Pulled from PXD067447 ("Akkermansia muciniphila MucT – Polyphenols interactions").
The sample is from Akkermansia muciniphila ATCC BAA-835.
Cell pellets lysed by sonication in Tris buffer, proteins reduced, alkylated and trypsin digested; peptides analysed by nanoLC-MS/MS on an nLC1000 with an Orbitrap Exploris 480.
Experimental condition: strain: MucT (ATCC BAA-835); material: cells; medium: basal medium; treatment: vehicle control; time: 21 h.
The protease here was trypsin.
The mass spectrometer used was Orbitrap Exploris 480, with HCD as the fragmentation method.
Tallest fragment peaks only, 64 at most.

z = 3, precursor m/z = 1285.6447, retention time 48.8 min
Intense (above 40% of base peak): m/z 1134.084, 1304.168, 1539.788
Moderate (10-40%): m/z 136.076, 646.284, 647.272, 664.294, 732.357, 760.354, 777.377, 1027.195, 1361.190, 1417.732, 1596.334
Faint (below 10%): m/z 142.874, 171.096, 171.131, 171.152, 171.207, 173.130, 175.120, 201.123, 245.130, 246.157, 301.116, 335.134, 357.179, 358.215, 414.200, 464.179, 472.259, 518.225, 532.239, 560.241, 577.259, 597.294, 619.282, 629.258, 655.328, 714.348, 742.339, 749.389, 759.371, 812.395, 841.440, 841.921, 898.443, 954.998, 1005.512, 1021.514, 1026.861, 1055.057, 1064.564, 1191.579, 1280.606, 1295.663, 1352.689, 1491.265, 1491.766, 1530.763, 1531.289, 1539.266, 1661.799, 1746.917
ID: SLYGNELPFLNPQDGTVTINGTTLNMGSFREIEAR
Estimated probability: 0.50
Next best: SLYGNEIPFLNPQDGTVTINGTTLNMGSFREIEAR 0.50
Measured neutral mass: 3853.912 Da
Peak assignments for the leading candidate: y28 2+ 1539.788, y24 2+ 1304.168, y21 2+ 1134.084, y25 2+ 1361.190, b6 664.294, b6-NH3 647.272, b6-H2O 646.284, b7-NH3 760.354, y26 2+ 1417.732, Imm-Y 136.076, b7 777.377, y29 2+ 1596.334, PFLN internal 472.259, y2 246.157, y18 2+ 1005.512, y27 2+ M+1 1491.766, y28-NH3 2+ 1531.289, b7-H2O 759.371, y16 2+ 898.443, y24-NH3 2+ 1295.663, b5-NH3 518.225, a7 749.389, y25-NH3 2+ 1352.689, GNE internal 301.116, b9 1021.514, y22 2+ 1191.579, y15 2+ 841.440, b2 201.123, GNEL internal 414.200, y19 2+ 1055.057, PF internal 245.130, y27 2+ 1491.265, a2 173.130, y11 2+ 655.328, NEL internal 357.179, y1 175.120, y9 1064.564, LPF internal 358.215, y17 2+ 954.998, y28-H2O 2+ 1530.763